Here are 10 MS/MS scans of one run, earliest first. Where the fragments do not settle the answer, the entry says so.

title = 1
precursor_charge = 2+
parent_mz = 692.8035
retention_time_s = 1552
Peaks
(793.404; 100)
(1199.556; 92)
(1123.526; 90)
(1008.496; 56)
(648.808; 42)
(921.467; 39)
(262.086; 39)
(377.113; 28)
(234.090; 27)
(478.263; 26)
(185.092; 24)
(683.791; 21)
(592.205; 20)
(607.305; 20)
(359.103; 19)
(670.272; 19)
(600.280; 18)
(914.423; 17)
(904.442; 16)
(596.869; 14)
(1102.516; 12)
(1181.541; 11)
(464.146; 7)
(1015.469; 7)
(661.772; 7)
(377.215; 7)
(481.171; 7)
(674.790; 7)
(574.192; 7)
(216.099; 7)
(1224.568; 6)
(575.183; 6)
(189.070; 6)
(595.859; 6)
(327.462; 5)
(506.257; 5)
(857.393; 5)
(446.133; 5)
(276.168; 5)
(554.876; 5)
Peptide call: C[Carbamidomethyl]TDSQVSETTTR (prob. 0.99)
Elemental formula: C52H89N17O25S; Calculated monoisotopic mass: 1383.5936 Da; Intensity explained: 61%; Precursor neutral mass: 1383.592 Da
Matched peaks: {"793.40": "y7+", "1123.53": "y10+", "1008.50": "y9+", "921.47": "y8+", "262.09": "b2+", "377.11": "b3+", "234.09": "a2+", "478.26": "y4+", "592.21": "b5+", "607.31": "y5+", "359.10": "b3-H2O+", "904.44": "y8-NH3+", "464.15": "b4+", "377.22": "y3+", "574.19": "b5-H2O+", "216.10": "internal-SQ", "1224.57": "y11+", "575.18": "b5-NH3+", "446.13": "b4-H2O+", "276.17": "y2+"}

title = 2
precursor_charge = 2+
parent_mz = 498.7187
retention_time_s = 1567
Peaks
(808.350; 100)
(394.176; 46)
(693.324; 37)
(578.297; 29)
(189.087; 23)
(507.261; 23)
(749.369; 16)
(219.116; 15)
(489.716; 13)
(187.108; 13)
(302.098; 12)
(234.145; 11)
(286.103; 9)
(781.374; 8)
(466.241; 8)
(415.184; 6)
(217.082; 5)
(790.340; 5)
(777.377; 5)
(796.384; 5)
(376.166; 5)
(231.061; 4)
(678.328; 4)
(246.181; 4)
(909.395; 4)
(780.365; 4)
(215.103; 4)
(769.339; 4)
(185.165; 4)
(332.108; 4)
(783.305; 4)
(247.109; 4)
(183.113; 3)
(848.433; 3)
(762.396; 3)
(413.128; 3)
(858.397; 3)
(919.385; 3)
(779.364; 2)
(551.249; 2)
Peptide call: STDDAIC[Carbamidomethyl]SK (prob. 0.99)
Elemental formula: C38H65N11O18S; Calculated monoisotopic mass: 995.4230 Da; Intensity explained: 73%; Precursor neutral mass: 995.423 Da
Matched peaks: {"808.35": "y7+", "394.18": "y3+", "693.32": "y6+", "578.30": "y5+", "189.09": "b2+", "507.26": "y4+", "489.72": "precursor-H2O++", "302.10": "internal-DDA", "234.15": "y2+", "286.10": "b3-H2O+", "415.18": "internal-DDAI", "217.08": "internal-TD", "790.34": "y7-H2O+", "376.17": "y3-H2O+", "231.06": "internal-DD", "909.40": "y8+", "332.11": "internal-TDD"}

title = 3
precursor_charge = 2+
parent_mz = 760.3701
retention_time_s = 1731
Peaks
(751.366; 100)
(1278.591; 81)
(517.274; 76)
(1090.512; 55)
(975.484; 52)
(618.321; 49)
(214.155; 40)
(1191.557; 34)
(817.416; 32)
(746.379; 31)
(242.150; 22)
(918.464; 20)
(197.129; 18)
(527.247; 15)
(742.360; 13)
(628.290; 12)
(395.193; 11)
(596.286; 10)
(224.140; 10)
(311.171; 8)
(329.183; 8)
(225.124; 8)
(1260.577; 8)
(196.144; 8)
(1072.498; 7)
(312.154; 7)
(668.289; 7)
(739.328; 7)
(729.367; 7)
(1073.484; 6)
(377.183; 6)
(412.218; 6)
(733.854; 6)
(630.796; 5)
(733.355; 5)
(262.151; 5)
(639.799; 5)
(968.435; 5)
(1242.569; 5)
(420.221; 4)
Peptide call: QLSTN[Deamidated]GTAQTPSASR (prob. 0.99)
Elemental formula: C60H102N20O26; Calculated monoisotopic mass: 1518.7274 Da; Intensity explained: 87%; Precursor neutral mass: 1518.726 Da
Matched peaks: {"751.37": "precursor-H2O++", "1278.59": "y13+", "517.27": "y5+", "1090.51": "y11+", "975.48": "y10+", "618.32": "y6+", "214.16": "a2+", "1191.56": "y12+", "817.42": "y8+", "746.38": "y7+", "242.15": "b2+", "918.46": "y9+", "527.25": "b5-H2O+", "596.29": "y12++", "224.14": "b2-H2O+", "311.17": "b3-H2O+", "329.18": "b3+", "225.12": "b2-NH3+", "1260.58": "y13-H2O+", "1072.50": "y11-H2O+", "312.15": "b3-NH3+", "1073.48": "y11-NH3+", "412.22": "b4-H2O+", "630.80": "y13-H2O++", "262.15": "y2+", "639.80": "y13++", "420.22": "y4+"}

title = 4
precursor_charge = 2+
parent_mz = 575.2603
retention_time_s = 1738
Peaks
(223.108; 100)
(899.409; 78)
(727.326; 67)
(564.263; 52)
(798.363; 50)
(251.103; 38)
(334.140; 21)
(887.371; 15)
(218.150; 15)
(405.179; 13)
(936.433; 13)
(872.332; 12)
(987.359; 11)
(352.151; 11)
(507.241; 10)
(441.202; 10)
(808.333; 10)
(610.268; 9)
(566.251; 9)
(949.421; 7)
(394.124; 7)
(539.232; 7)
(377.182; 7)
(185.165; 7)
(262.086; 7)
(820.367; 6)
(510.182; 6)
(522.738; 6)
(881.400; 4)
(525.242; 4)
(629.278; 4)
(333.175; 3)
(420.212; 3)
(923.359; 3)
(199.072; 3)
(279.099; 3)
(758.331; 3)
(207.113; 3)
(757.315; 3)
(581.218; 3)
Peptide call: SYTAYGSSDAK (prob. 0.99)
Elemental formula: C49H72N12O20; Calculated monoisotopic mass: 1148.4986 Da; Intensity explained: 76%; Precursor neutral mass: 1148.506 Da
Matched peaks: {"223.11": "a2+", "899.41": "y9+", "727.33": "y7+", "564.26": "y6+", "798.36": "y8+", "251.10": "b2+", "334.14": "b3-H2O+", "218.15": "y2+", "405.18": "b4-H2O+", "352.15": "b3+", "507.24": "y5+", "441.20": "y9-H2O++", "566.25": "precursor-H2O++", "522.74": "y10-H2O++", "881.40": "y9-H2O+", "333.18": "y3+", "420.21": "y4+"}

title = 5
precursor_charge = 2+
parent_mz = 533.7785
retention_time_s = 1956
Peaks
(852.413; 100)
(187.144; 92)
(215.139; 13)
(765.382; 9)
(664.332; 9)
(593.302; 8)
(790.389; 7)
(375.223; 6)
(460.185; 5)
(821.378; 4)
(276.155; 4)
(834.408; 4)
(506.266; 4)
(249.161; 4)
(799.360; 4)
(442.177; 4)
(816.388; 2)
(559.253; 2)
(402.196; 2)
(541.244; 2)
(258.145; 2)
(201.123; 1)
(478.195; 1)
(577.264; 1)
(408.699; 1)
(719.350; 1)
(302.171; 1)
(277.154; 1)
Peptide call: TISTASMVEK (prob. 0.99)
Elemental formula: C44H79N11O17S; Calculated monoisotopic mass: 1065.5376 Da; Intensity explained: 86%; Precursor neutral mass: 1065.542 Da
Matched peaks: {"852.41": "y8+", "187.14": "a2+", "215.14": "b2+", "765.38": "y7+", "664.33": "y6+", "593.30": "y5+", "375.22": "y3+", "276.16": "y2+", "834.41": "y8-H2O+", "506.27": "y4+", "258.15": "y2-H2O+", "201.12": "internal-IS", "302.17": "b3+"}

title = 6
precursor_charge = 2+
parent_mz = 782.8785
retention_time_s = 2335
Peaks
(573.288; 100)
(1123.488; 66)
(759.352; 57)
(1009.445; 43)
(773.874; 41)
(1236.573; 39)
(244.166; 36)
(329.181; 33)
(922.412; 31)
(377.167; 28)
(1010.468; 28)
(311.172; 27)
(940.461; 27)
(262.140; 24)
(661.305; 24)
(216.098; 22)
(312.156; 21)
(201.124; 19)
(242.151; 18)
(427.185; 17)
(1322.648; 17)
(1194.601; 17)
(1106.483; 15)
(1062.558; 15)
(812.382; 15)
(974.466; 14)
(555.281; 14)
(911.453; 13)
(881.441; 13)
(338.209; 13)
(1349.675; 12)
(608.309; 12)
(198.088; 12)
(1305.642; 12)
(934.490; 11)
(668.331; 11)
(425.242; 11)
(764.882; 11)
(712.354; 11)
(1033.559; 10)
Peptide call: QSLLNSYGEPVDDK (prob. 0.99)
Elemental formula: C67H105N17O26; Calculated monoisotopic mass: 1563.7417 Da; Intensity explained: 65%; Precursor neutral mass: 1563.742 Da
Matched peaks: {"573.29": "y5+", "1123.49": "y10+", "759.35": "y7+", "1009.45": "y9+", "773.87": "precursor-H2O++", "1236.57": "y11+", "329.18": "b3+", "922.41": "y8+", "377.17": "y3+", "311.17": "b3-H2O+", "262.14": "y2+", "216.10": "b2+", "312.16": "b3-NH3+", "201.12": "internal-SL", "427.19": "internal-PVDD", "974.47": "b9-H2O+", "555.28": "y5-H2O+", "198.09": "b2-H2O+", "425.24": "b4-NH3+"}

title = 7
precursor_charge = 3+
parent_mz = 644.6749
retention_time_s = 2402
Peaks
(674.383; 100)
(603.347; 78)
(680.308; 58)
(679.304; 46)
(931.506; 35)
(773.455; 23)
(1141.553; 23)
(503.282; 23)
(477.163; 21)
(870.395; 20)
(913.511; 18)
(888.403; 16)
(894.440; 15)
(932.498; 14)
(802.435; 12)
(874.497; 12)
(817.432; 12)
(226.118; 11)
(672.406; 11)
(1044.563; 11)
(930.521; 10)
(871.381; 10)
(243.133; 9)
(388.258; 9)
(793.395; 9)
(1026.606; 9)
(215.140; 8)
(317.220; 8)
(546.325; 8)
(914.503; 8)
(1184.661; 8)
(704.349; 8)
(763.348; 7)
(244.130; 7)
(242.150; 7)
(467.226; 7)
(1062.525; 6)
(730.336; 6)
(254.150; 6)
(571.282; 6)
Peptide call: LGASSENAGTLGTVAGSAAGLK (prob. 0.99)
Elemental formula: C80H138N24O31; Calculated monoisotopic mass: 1930.9960 Da; Intensity explained: 57%; Precursor neutral mass: 1931.003 Da
Matched peaks: {"674.38": "y8+", "603.35": "y7+", "931.51": "y11+", "773.46": "y9+", "1141.55": "b13-H2O+", "870.40": "b10-H2O+", "913.51": "y11-H2O+", "888.40": "b10+", "874.50": "y10+", "871.38": "b10-NH3+", "388.26": "y4+", "1026.61": "y12-H2O+", "215.14": "internal-TL", "317.22": "y3+", "546.33": "y6+", "914.50": "y11-NH3+", "1184.66": "y14-H2O+", "242.15": "b3+", "730.34": "b8+"}

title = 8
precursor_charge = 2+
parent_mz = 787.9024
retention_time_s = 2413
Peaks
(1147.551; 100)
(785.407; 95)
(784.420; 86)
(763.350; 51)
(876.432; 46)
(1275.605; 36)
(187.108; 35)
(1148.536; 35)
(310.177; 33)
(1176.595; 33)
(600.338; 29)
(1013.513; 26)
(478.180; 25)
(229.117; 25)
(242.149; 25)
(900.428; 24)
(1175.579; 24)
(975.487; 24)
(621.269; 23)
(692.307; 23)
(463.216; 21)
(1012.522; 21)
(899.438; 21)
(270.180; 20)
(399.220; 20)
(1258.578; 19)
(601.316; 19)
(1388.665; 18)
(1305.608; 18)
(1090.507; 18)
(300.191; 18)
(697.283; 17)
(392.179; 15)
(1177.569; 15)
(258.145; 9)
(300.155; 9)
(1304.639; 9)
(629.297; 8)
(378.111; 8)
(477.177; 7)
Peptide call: SVLQGDVLAASEEEK (prob. 0.99)
Elemental formula: C66H111N17O27; Calculated monoisotopic mass: 1573.7835 Da; Intensity explained: 40%; Precursor neutral mass: 1573.790 Da
Matched peaks: {"1147.55": "y11+", "763.35": "y7+", "876.43": "y8+", "1275.61": "y12+", "187.11": "b2+", "975.49": "y9+", "621.27": "y5+", "692.31": "y6+", "399.22": "internal-DVLA", "1258.58": "y12-NH3+", "1388.67": "y13+", "1090.51": "y10+", "300.19": "b3+", "258.15": "y2-H2O+", "629.30": "y12-H2O++"}

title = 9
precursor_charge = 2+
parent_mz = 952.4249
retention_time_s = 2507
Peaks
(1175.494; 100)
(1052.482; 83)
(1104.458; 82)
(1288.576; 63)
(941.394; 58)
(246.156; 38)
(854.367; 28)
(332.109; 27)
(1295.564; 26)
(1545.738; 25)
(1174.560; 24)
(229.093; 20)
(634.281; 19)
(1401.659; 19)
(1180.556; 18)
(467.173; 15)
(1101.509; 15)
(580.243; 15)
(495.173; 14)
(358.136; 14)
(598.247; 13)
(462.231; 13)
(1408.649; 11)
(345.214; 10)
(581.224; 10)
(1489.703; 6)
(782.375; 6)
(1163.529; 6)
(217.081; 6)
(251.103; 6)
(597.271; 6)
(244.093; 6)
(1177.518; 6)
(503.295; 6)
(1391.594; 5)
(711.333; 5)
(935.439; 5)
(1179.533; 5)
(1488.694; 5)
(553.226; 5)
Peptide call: NNEGSLLAYSGYGDTDAR selected as M+1 (prob. 0.90)
Elemental formula: C79H119N23O32; Calculated monoisotopic mass: 1901.8391 Da; Intensity explained: 63%; Precursor neutral mass: 1902.835 Da (M+1 peak)
Matched peaks: {"1175.49": "y11+", "1104.46": "y10+", "1288.58": "y12+", "941.39": "y9+", "246.16": "y2+", "854.37": "y8+", "332.11": "internal-DTD", "229.09": "b2+", "634.28": "y6+", "1401.66": "y13+", "358.14": "b3+", "598.25": "b6-NH3+", "462.23": "y4+", "1489.70": "y14+ isotope", "782.38": "b8-NH3+", "217.08": "internal-DT", "251.10": "internal-YS", "244.09": "internal-NE", "711.33": "b7-NH3+", "1488.69": "y14+"}

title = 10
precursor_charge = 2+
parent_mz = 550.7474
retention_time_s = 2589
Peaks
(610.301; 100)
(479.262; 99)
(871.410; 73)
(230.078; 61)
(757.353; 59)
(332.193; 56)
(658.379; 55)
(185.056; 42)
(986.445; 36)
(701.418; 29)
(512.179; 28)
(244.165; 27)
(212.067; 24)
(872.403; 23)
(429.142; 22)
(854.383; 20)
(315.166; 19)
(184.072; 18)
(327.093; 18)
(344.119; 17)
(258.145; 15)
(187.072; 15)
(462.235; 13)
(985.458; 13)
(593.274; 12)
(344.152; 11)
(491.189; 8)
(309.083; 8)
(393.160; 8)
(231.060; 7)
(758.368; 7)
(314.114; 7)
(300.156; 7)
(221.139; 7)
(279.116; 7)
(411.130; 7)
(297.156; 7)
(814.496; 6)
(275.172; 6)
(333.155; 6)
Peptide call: N[Deamidated]NNFMFGQK (prob. 0.75) or NN[Deamidated]NFMFGQK (prob. 0.20)
The peaks do not settle the modification site.
Precursor neutral mass: 1099.480 Da
Matched peaks (best match): {"610.30": "y5+", "479.26": "y4+", "871.41": "y7+", "230.08": "b2+", "332.19": "y3+", "212.07": "b2-H2O+", "854.38": "y7-NH3+", "315.17": "y3-NH3+", "327.09": "b3-NH3+", "344.12": "b3+", "258.15": "y2-NH3+", "462.24": "y4-NH3+", "985.46": "y8+", "593.27": "y5-NH3+", "491.19": "b4+", "393.16": "internal-NFM", "279.12": "internal-FM", "275.17": "y2+", "333.16": "internal-FGQ"}

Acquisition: Material from Homo sapiens was analysed. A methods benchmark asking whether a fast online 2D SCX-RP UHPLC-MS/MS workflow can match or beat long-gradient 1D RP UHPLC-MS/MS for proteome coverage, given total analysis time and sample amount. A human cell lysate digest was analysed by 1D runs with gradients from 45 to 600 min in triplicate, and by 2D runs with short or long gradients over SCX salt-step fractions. Recorded for this sample: run type: fraction series; material: cell lysate tryptic digest; method: 2D SCX-RP UHPLC-MS/MS, short gradients; fraction: SCX 5 mM salt step. Fragmented using HCD.